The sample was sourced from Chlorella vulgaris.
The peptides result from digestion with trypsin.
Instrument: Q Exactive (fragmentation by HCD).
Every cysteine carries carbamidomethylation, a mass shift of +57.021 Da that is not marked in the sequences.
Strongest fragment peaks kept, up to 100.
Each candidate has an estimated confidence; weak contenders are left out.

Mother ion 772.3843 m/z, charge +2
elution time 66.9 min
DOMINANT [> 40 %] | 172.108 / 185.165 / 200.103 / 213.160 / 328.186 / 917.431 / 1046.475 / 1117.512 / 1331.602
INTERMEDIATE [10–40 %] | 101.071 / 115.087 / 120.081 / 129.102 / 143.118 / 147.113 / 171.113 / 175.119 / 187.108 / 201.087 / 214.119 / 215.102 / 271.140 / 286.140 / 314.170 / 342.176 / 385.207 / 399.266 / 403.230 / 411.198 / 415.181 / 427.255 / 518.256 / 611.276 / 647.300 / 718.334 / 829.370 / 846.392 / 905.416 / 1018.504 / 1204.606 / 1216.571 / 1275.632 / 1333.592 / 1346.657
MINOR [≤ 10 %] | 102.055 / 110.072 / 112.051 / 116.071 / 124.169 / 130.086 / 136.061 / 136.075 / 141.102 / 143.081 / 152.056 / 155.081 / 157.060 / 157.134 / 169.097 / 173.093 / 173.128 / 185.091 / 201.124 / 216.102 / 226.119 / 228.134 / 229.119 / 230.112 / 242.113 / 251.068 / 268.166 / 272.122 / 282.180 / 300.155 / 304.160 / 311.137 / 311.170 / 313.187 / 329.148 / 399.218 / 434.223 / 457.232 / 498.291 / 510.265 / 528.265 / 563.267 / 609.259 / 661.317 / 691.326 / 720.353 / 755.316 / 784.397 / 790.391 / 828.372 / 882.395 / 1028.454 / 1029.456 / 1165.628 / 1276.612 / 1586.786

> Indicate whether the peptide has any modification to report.
Negative.

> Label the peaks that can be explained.
101.071 -> Imm-Q, 102.055 -> Imm-E, 143.118 -> int(VA-CO), 171.113 -> int(VA), 172.108 -> int(AQ-CO), 173.093 -> int(AE-CO), 175.119 -> y1, 185.165 -> a2, 187.108 -> int(VD-CO), 200.103 -> int(AQ), 201.087 -> int(AE), 201.124 -> int(VE-CO), 213.160 -> b2, 215.102 -> int(VD), 229.119 -> int(VE), 271.140 -> int(AQA), 272.122 -> int(AEA), 286.140 -> int(DVA), 300.155 -> int(VAE), 304.160 -> y2, 311.137 -> int(EAQ-H2O), 314.170 -> int(VDV), 328.186 -> b3, 329.148 -> int(EAQ), 385.207 -> int(VDVA), 403.230 -> y3, 415.181 -> int(DVAE), 427.255 -> b4, 498.291 -> b5, 518.256 -> y4, 647.300 -> y5, 718.334 -> y6, 829.370 -> y7-NH3, 846.392 -> y7, 917.431 -> y8, 1028.454 -> y9-H2O, 1029.456 -> y9-NH3, 1046.475 -> y9, 1117.512 -> y10, 1216.571 -> y11, 1331.602 -> y12

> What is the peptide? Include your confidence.
  LVDVAEAQAEDVER, 99%

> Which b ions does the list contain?
b2, b3, b4 and b5.